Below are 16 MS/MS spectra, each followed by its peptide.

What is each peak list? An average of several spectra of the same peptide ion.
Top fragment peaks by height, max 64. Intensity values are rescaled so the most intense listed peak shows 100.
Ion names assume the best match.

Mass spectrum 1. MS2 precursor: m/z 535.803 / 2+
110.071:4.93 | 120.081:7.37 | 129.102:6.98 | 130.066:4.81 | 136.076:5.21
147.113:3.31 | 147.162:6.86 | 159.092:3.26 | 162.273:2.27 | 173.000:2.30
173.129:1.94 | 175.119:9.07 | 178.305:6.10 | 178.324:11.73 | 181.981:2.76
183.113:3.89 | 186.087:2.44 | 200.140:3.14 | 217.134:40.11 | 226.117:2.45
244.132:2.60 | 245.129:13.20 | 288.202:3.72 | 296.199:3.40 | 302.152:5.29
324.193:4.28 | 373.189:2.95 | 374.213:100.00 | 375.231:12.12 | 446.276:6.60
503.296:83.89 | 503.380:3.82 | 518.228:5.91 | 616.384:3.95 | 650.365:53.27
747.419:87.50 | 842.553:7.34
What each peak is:
Imm-F	120.081
y1	175.119
a2	183.113
PF-CO internal	217.134
PF internal	245.129
y2	288.202
a3	296.199
PFG internal	302.152
b3	324.193
PFGA internal	373.189
y7 2+	374.213
y4	446.276
y5	503.296
y6	650.365
y7	747.419
Best match: E[Glu->pyro-Glu]VIPFGASLR
Chance of being right: 99%

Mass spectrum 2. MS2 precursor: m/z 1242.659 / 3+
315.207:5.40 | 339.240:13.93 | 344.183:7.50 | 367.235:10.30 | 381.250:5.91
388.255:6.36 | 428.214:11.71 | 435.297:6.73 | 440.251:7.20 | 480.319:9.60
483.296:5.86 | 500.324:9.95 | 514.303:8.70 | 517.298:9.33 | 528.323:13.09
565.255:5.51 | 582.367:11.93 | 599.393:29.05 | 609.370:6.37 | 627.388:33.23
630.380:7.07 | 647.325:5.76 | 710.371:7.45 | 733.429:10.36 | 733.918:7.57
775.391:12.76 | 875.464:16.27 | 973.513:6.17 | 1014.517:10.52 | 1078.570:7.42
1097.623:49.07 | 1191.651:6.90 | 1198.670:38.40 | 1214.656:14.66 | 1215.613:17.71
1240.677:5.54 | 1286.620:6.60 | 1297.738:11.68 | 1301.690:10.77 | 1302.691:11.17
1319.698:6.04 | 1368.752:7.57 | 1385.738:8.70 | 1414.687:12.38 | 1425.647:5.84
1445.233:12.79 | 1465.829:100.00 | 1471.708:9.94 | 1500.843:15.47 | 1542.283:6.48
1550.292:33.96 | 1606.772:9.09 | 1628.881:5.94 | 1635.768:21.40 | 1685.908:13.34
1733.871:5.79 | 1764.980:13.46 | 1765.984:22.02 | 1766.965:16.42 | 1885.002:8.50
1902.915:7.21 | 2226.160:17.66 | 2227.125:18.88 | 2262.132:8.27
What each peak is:
GPLV internal	367.235
LGPL internal	381.250
y3	388.255
a5	500.324
y4	517.298
b5	528.323
PAMHQ internal	565.255
a6	599.393
b6-H2O	609.370
b6	627.388
y5	630.380
PIPAMH internal	647.325
PEQLLE internal	710.371
y13 2+	733.429
y13 2+ M+1	733.918
y9	1097.623
y10	1198.670
y11	1297.738
y12	1368.752
y26 2+	1445.233
y13	1465.829
b14	1500.843
y28 2+	1550.292
y14	1628.881
y15	1685.908
y17	1885.002
y20	2226.160
Best match: FLGPLVPIPAMHQVPEDAQGYPAVTPEQLLELQK
Chance of being right: 90%

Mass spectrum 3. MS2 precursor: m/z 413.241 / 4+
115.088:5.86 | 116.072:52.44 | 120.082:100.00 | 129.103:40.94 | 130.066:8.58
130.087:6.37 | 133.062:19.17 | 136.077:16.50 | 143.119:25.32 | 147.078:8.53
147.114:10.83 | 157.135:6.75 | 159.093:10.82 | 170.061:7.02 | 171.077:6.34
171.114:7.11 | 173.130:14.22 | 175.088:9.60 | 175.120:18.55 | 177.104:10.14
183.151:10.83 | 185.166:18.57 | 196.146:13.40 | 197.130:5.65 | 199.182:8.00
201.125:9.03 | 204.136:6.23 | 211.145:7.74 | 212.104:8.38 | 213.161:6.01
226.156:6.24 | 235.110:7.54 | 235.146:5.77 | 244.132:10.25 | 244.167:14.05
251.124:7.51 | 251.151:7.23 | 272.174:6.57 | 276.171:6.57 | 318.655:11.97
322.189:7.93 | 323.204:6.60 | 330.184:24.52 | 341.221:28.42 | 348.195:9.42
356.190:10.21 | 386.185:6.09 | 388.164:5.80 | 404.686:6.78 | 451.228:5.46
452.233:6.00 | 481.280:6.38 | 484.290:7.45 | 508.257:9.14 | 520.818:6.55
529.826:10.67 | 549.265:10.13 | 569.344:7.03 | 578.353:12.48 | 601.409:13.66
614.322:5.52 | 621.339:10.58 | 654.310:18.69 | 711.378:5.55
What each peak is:
Imm-F	120.082
y1-H2O	129.103
y1-NH3	130.087
y1	147.114
y3 2+	171.114
y2-H2O	226.156
b2	235.110
y2	244.167
b3-H2O	330.184
y3	341.221
b3	348.195
y10-H2O 2+	520.818
y10 2+	529.826
y11-H2O 2+	569.344
y11 2+	578.353
Best match: FSIFPGSGLFKKPPK
Chance of being right: 99%

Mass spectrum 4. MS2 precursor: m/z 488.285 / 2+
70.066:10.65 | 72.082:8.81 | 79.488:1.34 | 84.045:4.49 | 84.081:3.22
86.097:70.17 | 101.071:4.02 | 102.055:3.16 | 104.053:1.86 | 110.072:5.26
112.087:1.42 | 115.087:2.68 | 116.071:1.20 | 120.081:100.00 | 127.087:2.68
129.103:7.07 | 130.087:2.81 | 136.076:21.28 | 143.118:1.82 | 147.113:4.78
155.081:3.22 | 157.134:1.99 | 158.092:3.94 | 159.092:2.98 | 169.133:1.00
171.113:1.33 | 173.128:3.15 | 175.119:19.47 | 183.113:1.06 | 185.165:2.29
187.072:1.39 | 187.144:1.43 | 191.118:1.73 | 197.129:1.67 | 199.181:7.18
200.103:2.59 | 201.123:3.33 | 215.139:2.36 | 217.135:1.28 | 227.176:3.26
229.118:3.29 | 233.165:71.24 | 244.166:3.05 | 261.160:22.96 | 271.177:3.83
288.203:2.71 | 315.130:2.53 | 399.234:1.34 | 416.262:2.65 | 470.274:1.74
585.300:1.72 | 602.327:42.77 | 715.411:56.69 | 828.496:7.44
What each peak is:
Imm-Q-NH3	84.045
Imm-L/I	86.097
Imm-Q	101.071
Imm-R-NH3	112.087
Imm-F	120.081
y1-NH3	158.092
y1	175.119
DA internal	187.072
LI-CO internal	199.181
AQ internal	200.103
ID-CO internal	201.123
LI internal	227.176
ID internal	229.118
a2	233.165
b2	261.160
y2-NH3	271.177
y2	288.203
DAQ internal	315.130
y3-NH3	399.234
y3	416.262
y4-NH3	470.274
y5-NH3	585.300
y5	602.327
y6	715.411
y7	828.496
Best match: FLIDAQLR
Chance of being right: 99%

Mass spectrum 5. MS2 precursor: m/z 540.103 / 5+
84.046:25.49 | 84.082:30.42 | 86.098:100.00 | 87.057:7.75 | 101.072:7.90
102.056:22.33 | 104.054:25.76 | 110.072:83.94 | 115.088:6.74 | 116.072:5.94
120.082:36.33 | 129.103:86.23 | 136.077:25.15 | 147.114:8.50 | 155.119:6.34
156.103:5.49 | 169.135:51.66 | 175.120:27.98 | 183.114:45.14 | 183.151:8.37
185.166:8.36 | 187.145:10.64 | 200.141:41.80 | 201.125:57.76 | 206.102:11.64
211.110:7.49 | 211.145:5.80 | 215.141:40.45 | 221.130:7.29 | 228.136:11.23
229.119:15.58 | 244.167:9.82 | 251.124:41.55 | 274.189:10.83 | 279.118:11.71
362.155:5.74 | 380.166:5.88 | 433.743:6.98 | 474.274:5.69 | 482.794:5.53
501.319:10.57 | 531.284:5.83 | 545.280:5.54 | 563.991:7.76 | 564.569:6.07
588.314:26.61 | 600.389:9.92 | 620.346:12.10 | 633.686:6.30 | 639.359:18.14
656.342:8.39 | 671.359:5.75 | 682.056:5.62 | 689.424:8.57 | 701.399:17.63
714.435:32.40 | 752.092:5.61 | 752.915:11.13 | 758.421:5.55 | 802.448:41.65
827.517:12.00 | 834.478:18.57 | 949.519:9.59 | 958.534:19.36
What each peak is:
Imm-E-H2O	84.046
Imm-K-NH3	84.082
Imm-L/I	86.098
Imm-N	87.057
Imm-Q	101.072
a1	102.056
Imm-H	110.072
y1	175.120
a2	201.125
b2-H2O	211.110
b2	229.119
GGQH internal	380.166
y8-NH3 2+	474.274
y8 2+	482.794
y4	501.319
y15 3+	563.991
y5	600.389
y17 3+	639.359
y18 3+	682.056
y6	714.435
y7	827.517
y17-H2O 2+	949.519
y17 2+	958.534
Best match: EVPVEVKPEVRVEGGQHLNVNVLR
Chance of being right: 90%

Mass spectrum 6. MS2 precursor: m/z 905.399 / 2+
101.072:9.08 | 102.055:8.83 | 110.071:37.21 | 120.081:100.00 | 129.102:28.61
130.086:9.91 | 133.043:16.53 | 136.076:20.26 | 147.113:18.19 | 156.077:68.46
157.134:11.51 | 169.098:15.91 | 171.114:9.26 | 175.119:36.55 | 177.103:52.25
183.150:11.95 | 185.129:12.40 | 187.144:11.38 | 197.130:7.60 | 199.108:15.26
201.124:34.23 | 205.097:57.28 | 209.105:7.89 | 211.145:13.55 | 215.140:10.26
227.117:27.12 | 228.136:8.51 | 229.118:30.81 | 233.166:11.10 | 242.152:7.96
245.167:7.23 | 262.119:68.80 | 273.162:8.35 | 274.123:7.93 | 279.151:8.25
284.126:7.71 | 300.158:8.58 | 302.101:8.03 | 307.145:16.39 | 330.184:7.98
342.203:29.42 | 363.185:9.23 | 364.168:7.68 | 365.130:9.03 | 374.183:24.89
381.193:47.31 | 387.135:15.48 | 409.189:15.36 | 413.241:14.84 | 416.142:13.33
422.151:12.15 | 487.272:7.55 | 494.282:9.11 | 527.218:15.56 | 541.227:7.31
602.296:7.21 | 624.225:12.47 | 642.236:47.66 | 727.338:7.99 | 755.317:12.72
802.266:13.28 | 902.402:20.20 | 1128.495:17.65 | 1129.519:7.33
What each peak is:
Imm-E	102.055
Imm-H	110.071
Imm-F	120.081
Imm-C(cam)	133.043
y1	156.077
a2	177.103
DI-CO internal	201.124
b2	205.097
y2-H2O	209.105
y2	227.117
DI internal	229.118
b3	262.119
IC[Carbamidomethyl] internal	274.123
PEG internal	284.126
GED internal	302.101
y3	374.183
a4	381.193
C[Carbamidomethyl]PE internal	387.135
b4	409.189
y4	487.272
PEGGGE internal	527.218
y5	602.296
y9	902.402
y11	1128.495
Best match: GFGFIC[Carbamidomethyl]PEGGGEDIFAH
Chance of being right: 99%

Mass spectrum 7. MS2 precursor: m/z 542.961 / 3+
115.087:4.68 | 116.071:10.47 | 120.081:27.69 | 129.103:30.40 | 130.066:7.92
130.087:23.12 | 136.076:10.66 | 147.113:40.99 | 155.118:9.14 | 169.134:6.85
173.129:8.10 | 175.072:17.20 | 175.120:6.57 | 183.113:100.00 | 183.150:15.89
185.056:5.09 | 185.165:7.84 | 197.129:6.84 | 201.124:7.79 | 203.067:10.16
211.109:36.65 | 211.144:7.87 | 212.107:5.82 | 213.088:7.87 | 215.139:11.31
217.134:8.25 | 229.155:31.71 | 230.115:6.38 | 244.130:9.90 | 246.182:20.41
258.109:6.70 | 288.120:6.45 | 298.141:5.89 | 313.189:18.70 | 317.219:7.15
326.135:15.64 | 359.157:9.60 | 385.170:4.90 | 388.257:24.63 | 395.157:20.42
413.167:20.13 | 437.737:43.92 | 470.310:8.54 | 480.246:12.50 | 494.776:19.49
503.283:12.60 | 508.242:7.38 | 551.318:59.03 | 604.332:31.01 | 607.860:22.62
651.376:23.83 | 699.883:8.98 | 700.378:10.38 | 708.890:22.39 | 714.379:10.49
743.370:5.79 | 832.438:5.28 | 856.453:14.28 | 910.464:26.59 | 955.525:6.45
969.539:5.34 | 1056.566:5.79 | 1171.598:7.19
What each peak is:
y1-H2O	129.103
y1-NH3	130.087
y1	147.113
SI-CO internal	173.129
DS-CO internal	175.072
a2	183.113
DS-H2O internal	185.056
LT-H2O internal	197.129
SI internal	201.124
DS internal	203.067
b2	211.109
LT internal	215.139
y2-NH3	229.155
y2	246.182
DAA internal	258.109
TDA internal	288.120
a3	298.141
y3	317.219
b3	326.135
TDAA internal	359.157
a4	385.170
y4	388.257
b4-H2O	395.157
b4	413.167
SIIR internal	470.310
y9 2+	494.776
y5	503.283
b5-H2O	508.242
y10 2+	551.318
y6	604.332
y11 2+	607.860
y12 2+	651.376
y13-H2O 2+	699.883
y13-H2O 2+ M+1	700.378
y13 2+	708.890
y8	832.438
b8	910.464
Best match: E[Glu->pyro-Glu]VDSIIRDLTDAAVK
Chance of being right: 99%

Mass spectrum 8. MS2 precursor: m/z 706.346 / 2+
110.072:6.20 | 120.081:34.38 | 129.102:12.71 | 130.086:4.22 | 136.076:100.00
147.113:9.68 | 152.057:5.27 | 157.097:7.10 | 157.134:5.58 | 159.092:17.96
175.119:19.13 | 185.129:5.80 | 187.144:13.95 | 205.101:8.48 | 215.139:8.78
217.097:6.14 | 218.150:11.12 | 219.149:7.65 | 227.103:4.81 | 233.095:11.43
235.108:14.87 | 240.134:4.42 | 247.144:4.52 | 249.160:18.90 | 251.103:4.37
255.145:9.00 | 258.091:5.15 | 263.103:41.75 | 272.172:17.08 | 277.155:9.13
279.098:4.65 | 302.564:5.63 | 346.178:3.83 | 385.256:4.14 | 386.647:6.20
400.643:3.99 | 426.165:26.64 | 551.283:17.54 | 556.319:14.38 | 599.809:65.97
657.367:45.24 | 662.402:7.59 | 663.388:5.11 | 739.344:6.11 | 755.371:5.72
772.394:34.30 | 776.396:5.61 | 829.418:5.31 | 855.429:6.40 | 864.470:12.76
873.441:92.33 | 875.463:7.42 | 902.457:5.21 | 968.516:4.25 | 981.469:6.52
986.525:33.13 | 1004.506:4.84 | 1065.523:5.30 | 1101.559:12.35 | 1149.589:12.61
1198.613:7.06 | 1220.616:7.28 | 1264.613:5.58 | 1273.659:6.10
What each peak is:
Imm-F	120.081
Imm-Y	136.076
y1	175.119
LT-CO internal	187.144
LT internal	215.139
a2	235.108
YL-CO internal	249.160
DY-CO internal	251.103
y2-NH3	255.145
b2	263.103
y2	272.172
YL internal	277.155
DY internal	279.098
y3	385.256
b3	426.165
y5	556.319
y6	657.367
y7-NH3	755.371
y7	772.394
y8-H2O	855.429
y8	873.441
y9-H2O	968.516
y9	986.525
y10	1149.589
y11	1264.613
Best match: FDYLTDTGNLPR
Chance of being right: 99%

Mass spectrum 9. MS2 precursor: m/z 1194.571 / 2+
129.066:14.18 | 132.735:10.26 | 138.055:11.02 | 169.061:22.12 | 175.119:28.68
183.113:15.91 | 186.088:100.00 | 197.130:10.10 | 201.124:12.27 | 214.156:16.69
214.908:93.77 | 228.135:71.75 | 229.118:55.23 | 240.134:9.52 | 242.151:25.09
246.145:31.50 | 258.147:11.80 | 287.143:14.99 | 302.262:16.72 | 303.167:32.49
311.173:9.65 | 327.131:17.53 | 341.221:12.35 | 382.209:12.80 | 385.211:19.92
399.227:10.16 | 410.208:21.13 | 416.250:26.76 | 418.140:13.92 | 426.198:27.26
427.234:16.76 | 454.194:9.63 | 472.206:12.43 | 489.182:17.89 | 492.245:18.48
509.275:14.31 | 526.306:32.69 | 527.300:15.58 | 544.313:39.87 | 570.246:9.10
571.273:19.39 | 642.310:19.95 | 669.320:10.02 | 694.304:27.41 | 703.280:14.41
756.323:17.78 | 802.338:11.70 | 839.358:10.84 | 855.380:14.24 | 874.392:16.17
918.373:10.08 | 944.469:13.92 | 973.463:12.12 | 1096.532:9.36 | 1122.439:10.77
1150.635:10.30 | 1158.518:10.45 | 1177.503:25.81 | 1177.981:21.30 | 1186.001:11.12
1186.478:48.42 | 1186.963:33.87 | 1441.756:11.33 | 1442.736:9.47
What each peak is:
b2-H2O	169.061
y2-H2O	228.135
y2-NH3	229.118
y2	246.145
a3	258.147
y3	303.167
VQL internal	341.221
b4	385.211
y4-NH3	399.227
y4	416.250
N[Deamidated]AAC[Carbamidomethyl] internal	418.140
QLGQ internal	427.234
y5	544.313
b6	571.273
b7	642.310
b8	802.338
b9-H2O	855.380
b12	1158.518
Best match: GEVVN[Deamidated]AAC[Carbamidomethyl]AVDAGSVDQTVQLGQV
Chance of being right: 90%

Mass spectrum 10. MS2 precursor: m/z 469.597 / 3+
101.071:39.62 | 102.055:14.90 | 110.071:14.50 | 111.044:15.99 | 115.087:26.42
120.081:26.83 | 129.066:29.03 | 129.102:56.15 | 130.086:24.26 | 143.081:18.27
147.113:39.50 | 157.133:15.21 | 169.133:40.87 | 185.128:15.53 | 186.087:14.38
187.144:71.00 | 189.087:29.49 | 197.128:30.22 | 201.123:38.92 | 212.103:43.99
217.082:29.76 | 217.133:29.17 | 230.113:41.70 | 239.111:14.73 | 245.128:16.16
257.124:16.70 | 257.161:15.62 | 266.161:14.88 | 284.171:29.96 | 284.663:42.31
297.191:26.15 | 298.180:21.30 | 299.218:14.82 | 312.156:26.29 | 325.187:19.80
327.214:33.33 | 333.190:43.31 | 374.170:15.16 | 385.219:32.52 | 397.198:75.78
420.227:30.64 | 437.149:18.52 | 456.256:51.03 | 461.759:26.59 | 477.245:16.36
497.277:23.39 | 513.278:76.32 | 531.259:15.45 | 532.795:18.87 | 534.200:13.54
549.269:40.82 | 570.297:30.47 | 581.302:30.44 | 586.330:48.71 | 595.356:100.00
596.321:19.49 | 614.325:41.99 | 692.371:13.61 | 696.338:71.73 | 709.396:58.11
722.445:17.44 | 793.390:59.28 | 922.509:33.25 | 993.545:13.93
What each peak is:
a2	101.071
Imm-H	110.071
b2	129.066
y1-H2O	129.102
y1-NH3	130.086
y1	147.113
AGG internal	186.087
b3-H2O	212.103
b3	230.113
AAGG internal	257.124
y2-H2O	266.161
y2	284.171
y5 2+	298.180
b4-H2O	325.187
y3	385.219
y9 2+	461.759
y10 2+	497.277
y11 2+	532.795
b8-H2O	581.302
y5	595.356
y6-NH3	692.371
y6	709.396
y9	922.509
y10	993.545
Best match: GATLAAGGVNPLTHK
Chance of being right: 99%

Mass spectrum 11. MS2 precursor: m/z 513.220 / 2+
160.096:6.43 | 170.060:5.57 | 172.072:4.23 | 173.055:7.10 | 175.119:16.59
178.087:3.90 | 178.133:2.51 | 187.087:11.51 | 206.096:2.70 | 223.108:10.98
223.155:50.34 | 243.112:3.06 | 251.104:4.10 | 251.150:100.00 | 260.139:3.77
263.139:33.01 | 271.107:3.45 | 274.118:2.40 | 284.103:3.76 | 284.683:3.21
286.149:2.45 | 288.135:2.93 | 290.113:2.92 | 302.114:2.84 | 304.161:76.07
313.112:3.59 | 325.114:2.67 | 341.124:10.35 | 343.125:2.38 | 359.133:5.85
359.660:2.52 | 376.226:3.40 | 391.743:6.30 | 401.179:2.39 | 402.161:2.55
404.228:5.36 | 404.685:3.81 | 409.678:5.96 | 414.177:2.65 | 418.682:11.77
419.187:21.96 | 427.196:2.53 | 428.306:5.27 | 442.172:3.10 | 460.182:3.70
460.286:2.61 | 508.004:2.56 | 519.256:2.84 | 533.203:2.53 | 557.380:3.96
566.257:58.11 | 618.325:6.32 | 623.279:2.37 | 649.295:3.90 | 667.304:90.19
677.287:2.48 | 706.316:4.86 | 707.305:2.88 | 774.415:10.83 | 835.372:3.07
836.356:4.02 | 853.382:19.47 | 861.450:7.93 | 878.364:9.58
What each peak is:
b2	173.055
y1	175.119
WT-CO internal	260.139
DW-CO internal	274.118
y2-H2O	286.149
WT internal	288.135
DW internal	302.114
y2	304.161
b3-H2O	341.124
b3	359.133
y3-H2O	401.179
y3-NH3	402.161
y6-NH3 2+	418.682
y3	419.187
y6 2+	427.196
b4-H2O	442.172
b4	460.182
y4	566.257
y5-H2O	649.295
y5	667.304
y6-H2O	835.372
y6-NH3	836.356
y6	853.382
Best match: GDWTFDER
Chance of being right: 99%

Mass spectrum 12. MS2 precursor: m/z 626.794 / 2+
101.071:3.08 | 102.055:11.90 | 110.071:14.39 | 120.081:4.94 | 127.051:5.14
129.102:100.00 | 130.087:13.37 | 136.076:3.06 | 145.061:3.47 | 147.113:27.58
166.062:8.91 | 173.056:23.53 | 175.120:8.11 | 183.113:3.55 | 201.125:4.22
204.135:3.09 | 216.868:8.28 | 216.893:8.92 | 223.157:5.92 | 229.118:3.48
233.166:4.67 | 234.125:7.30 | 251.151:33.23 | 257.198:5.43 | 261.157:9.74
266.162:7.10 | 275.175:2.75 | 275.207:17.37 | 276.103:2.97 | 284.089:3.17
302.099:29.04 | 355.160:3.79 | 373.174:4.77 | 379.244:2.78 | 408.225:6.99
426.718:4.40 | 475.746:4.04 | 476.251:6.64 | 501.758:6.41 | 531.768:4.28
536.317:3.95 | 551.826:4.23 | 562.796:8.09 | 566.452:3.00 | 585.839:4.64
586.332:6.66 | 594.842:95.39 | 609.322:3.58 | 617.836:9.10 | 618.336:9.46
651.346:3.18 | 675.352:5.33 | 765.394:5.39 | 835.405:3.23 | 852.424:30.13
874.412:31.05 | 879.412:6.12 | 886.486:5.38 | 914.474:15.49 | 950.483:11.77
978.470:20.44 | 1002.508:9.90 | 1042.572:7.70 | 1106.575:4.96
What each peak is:
Imm-E	102.055
Imm-F	120.081
y1-H2O	129.102
y1-NH3	130.087
a2	145.061
y1	147.113
b2	173.056
y2	204.135
y3	261.157
b3-H2O	284.089
b3	302.099
y4	408.225
y8 2+	426.718
y9 2+	476.251
y10-H2O 2+	531.768
y5	536.317
y6	651.346
y7	765.394
y8-NH3	835.405
y8	852.424
Best match: GDEVSNDKFGGK
Chance of being right: 99%

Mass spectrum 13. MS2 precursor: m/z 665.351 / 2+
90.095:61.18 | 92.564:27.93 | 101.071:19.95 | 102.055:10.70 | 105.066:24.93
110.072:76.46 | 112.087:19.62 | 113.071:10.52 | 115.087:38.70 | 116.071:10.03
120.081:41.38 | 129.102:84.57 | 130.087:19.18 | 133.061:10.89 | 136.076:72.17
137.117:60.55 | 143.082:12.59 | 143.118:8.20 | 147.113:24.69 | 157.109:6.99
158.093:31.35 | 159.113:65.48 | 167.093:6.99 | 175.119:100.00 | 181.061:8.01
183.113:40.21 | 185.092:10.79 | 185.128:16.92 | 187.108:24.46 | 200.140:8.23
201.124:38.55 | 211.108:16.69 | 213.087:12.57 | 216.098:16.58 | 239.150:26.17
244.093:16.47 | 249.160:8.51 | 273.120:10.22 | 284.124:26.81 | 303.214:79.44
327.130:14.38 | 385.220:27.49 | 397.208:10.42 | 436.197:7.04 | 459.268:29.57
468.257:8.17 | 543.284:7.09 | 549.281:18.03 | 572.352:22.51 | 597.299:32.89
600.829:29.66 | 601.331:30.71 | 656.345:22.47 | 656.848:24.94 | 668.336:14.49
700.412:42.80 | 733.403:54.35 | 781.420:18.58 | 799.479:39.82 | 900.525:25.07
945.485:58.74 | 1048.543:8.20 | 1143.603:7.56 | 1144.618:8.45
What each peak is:
a1	102.055
Imm-R-NH3	112.087
y1-H2O	157.109
y1-NH3	158.093
y1	175.119
a2	201.124
b2-H2O	211.108
PDA internal	284.124
b3	385.220
PDAI internal	397.208
y4	436.197
VRPD internal	468.257
y5	549.281
b5	597.299
y11 2+	600.829
y11 2+ M+1	601.331
precursor-H2O 2+	656.345
precursor-H2O 2+ M+1	656.848
b6	668.336
y7	733.403
b7	781.420
y9	945.485
Best match: EVRPDAIICTGR
Chance of being right: 99%

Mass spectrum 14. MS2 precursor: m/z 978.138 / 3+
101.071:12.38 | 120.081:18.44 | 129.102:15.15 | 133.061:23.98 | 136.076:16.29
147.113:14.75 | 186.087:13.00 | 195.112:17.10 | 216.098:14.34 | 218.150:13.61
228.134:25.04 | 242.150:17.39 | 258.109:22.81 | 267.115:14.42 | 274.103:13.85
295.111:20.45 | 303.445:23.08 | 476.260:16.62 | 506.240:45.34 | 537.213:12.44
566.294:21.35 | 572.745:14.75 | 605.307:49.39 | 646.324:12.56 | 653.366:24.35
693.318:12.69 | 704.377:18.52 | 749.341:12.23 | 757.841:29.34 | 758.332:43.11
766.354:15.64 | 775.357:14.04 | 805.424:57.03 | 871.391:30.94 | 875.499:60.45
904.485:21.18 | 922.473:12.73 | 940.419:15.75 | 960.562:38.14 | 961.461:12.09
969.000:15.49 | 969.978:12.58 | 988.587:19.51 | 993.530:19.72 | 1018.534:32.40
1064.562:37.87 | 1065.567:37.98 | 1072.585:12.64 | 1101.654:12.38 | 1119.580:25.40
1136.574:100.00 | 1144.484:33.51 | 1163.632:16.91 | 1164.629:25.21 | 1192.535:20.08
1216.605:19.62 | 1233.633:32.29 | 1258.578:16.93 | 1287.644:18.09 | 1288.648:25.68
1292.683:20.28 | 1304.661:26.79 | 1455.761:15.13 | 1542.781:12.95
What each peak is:
a2	101.071
Imm-F	120.081
y1-H2O	129.102
y1	147.113
TN internal	216.098
y2	218.150
LQ internal	242.150
b3	258.109
SAD internal	274.103
y5	506.240
b11 2+	572.745
y6	605.307
b13 2+	693.318
y7	704.377
b14 2+	757.841
b14 2+ M+1	758.332
y8	805.424
b8	871.391
y9	904.485
b9-H2O	940.419
y10	1018.534
y11	1119.580
y22-H2O 2+	1136.574
b11	1144.484
y12-H2O	1216.605
y13-H2O	1287.644
y13-H2O M+1	1288.648
Best match: GAEHTFDISADLQELAN[Deamidated]TNVTVVC[Carbamidomethyl]AGAK
Chance of being right: 95%

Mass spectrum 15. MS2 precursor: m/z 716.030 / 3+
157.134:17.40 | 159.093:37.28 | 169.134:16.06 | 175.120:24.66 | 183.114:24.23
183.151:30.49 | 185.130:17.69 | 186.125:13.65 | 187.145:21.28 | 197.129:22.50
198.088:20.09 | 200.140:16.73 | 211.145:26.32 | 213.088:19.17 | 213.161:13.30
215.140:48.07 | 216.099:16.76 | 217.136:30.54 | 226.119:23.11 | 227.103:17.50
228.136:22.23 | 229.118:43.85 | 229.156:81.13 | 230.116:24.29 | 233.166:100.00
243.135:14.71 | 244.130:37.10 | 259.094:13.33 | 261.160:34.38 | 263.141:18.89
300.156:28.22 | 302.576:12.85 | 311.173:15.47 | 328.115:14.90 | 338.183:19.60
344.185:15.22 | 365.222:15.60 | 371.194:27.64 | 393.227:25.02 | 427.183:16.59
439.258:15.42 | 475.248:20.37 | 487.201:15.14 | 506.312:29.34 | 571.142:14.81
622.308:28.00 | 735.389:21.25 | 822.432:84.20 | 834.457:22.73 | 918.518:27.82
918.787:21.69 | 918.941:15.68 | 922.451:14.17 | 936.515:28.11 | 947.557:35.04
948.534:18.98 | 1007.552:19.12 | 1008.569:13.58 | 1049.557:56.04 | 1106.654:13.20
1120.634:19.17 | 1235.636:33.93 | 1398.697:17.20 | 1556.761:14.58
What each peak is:
Imm-W	159.093
y1	175.120
a2	233.166
b2	261.160
y2	338.183
y3	475.248
y4	622.308
y5	735.389
y6	822.432
y8	1049.557
y9	1235.636
y10	1398.697
y12	1556.761
Best match: FLN[Deamidated]TLGTYWNISLFHYR
Chance of being right: 99%

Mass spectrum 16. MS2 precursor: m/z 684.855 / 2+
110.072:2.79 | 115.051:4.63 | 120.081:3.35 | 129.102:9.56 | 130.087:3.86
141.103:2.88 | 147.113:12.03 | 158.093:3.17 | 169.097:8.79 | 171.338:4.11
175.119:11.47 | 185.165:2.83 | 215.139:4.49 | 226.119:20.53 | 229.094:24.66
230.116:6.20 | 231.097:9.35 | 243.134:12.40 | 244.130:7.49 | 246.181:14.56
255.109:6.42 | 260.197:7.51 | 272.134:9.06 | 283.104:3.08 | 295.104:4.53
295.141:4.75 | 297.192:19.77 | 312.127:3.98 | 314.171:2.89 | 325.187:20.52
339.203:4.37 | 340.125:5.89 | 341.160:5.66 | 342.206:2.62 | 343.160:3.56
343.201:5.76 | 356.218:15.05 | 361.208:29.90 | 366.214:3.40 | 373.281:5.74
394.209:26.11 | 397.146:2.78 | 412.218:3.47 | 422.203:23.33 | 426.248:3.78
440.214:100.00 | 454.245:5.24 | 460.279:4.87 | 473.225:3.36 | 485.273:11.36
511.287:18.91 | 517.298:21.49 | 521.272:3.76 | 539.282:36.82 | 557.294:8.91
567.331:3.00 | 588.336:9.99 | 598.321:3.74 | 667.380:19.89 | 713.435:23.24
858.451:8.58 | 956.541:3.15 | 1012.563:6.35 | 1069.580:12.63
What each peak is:
b2	115.051
y1-H2O	129.102
y1-NH3	130.087
y1	147.113
b3	229.094
y2	260.197
b4-NH3	283.104
b5-NH3	340.125
y3	373.281
b6-NH3	397.146
y6	713.435
y10	1012.563
y11	1069.580
Best match: GGNAGGGGQPGWILK
Chance of being right: 99%

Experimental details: The sample was prepared from Escherichia coli. The spectra were recorded with HCD fragmentation.